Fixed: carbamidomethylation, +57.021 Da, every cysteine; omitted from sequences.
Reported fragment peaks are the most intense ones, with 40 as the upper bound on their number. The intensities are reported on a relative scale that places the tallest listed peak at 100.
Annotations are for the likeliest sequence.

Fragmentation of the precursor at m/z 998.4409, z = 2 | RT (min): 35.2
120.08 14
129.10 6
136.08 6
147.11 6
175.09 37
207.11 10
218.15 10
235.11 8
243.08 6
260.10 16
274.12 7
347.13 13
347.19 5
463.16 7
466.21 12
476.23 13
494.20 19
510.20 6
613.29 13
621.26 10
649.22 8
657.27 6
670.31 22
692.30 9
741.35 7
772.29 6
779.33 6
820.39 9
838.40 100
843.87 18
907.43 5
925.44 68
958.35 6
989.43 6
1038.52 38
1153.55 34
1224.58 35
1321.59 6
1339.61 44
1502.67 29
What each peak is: y_1 +K 147.11; y_2 +A 218.15; y_3 +E 347.19; y_4 +E 476.23; y_5 +H 613.29; y_6 +G 670.31; y_7 +A 741.35; y_8 +P 838.40; y_9 +S 925.44; y_10 +L 1038.52; y_11 +D 1153.55; y_12 +A 1224.58; y_13 +D 1339.61; y_14 +Y 1502.67; b_2 +FS 235.11; b_4 +GW(+15.99) 494.20; b_5 +Y 657.27; b_6 +D 772.29; b_8 +AD 958.35; y_1-H2O 129.10; y_8-H2O 820.39; y_9-H2O 907.43; y_13-H2O 1321.59; y_15-H2O++ 843.87; b_3-H2O 274.12; a_2 207.11; a_4 466.21; precursor-H2O++ 989.43; internal-GW(+15.99) 260.10; internal-SGW(+15.99) 347.13; internal-SGW(+15.99)Y 510.20; internal-PAGHEE 621.26; imm. F 120.08; imm. Y 136.08
Proposed sequence: FSGW(+15.99)YDADLSPAGHEEAK
Estimated probability: 0.75
Also possible: none

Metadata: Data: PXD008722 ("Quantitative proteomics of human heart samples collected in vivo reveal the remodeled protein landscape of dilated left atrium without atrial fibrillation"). The biological source of the sample is Homo sapiens. Experimental condition: material: right atrium biopsy; clinical group: mitral valve regurgitation; fraction: 7. The proteins were cleaved with trypsin. Fragmentation was carried out by HCD, with Q Exactive as the instrument.